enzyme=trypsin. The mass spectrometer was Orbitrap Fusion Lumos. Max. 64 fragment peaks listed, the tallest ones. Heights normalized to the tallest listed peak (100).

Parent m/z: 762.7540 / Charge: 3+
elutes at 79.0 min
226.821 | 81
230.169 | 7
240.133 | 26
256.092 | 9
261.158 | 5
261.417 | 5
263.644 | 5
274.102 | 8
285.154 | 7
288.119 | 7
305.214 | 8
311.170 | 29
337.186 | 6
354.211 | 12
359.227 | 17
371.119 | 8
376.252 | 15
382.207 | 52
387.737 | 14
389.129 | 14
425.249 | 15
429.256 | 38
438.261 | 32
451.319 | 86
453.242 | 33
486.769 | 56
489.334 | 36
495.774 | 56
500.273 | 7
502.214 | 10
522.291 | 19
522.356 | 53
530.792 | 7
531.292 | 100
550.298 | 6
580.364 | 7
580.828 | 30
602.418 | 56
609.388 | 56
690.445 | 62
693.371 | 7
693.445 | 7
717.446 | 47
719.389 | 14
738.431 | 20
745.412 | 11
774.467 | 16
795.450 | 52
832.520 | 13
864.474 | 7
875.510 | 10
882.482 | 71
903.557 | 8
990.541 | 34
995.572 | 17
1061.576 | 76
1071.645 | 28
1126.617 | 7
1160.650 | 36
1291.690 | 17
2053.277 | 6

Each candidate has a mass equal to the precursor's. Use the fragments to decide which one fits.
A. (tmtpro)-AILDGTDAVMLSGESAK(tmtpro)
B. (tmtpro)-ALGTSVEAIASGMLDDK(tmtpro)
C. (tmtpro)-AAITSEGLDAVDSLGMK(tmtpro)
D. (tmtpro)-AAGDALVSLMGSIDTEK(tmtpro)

Answer A: (tmtpro)-AILDGTDAVMLSGESAK(tmtpro).

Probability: 99%
Fragment annotation:
y1 451.319
y2 522.356
y3 609.388
y4 738.431
y5 795.450
y6 882.482
y7 995.572
y8 1126.617
b1 376.252
b2 489.334
b3 602.418
b4 717.446
b5 774.467
b6 875.510
b7 990.541
b8 1061.576
b9 1160.650
b10 1291.690
y6-H2O 864.474
int. DGT-H2O 256.092
int. DGT 274.102
int. TDA 288.119
int. DGTD 389.129
whole tag 305.214